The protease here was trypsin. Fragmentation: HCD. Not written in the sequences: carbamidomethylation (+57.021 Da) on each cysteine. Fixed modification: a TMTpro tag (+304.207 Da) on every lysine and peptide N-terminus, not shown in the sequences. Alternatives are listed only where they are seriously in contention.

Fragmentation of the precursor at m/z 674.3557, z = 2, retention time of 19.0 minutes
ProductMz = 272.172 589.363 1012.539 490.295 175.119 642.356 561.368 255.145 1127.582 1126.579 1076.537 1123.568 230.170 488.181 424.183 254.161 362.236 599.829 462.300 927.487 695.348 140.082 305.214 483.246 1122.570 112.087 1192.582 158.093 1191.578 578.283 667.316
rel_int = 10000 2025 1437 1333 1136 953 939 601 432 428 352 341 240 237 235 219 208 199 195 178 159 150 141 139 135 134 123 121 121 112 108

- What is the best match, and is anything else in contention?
  GQVPM[Oxidation]QDPR (confidence 0.99)

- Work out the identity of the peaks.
  y1	175.119
y2	272.172
b1	362.236
b2	490.295
b3	589.363
b7	1076.537
y1-NH3	158.093
y2-H2O	254.161
y2-NH3	255.145
y6-CH4SO	695.348
b7-CH4SO	1012.539
a2	462.300
a3	561.368
precursor-CH4SO^2	642.356
int(PM[Oxidation]QD)	488.181
immonium R-NH3	112.087
intact tag	305.214